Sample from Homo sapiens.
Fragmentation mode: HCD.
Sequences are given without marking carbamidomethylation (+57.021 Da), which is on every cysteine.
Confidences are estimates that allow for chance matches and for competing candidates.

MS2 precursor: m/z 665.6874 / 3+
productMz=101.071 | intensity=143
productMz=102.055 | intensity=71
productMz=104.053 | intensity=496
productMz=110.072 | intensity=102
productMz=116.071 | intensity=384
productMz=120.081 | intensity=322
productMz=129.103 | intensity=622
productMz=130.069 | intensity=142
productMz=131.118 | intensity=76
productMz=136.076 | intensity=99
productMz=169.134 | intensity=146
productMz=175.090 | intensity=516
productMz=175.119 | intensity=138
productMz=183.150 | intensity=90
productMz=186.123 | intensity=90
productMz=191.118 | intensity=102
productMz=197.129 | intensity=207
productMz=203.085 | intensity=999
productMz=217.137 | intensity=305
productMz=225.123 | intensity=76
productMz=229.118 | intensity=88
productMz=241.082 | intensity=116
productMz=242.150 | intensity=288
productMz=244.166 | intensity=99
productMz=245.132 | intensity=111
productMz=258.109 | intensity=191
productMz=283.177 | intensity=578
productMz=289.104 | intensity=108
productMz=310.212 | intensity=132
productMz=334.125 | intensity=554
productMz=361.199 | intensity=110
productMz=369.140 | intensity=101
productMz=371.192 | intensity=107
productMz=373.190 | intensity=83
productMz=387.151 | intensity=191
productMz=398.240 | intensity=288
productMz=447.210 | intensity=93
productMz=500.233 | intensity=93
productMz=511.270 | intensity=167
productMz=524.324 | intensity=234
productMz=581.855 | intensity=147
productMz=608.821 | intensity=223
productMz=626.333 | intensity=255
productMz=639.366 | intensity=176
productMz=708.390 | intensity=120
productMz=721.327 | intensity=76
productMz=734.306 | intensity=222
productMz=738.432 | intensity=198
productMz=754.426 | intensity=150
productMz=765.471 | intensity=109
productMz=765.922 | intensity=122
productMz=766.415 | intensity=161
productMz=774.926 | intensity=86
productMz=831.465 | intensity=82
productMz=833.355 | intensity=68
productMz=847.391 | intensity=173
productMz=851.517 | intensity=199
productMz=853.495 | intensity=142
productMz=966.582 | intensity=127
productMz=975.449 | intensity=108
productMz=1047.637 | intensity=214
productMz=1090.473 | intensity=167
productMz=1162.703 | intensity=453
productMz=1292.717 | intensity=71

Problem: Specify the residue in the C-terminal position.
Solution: Proline, P.

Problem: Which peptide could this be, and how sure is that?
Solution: MAMLQEEPVIVKPMPGKP
Posterior probability: 0.99

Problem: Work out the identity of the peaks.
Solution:
y1 116.071
y2 244.166
y4 398.240
y6 626.333
y7 754.426
y8 853.495
y9 966.582
y11 1162.703
y11²⁺ 581.855
y14²⁺ 774.926
y15²⁺ 831.465
b2 203.085
b3 334.125
b4 447.210
b7 833.355
y3-H2O 283.177
y14-H2O²⁺ 765.922
y14-NH3²⁺ 766.415
a2 175.090
PV-CO internal 169.134
GK internal 186.123
PV internal 197.129
ML-CO internal 217.137
LQ internal 242.150
ML internal 245.132
QE internal 258.109
PVI internal 310.212
QEE-H2O internal 369.140
LQE internal 371.192
MLQ internal 373.190
QEE internal 387.151
LQEE internal 500.233
PMPGK internal 511.270
imm Q 101.071
imm E 102.055
imm M 104.053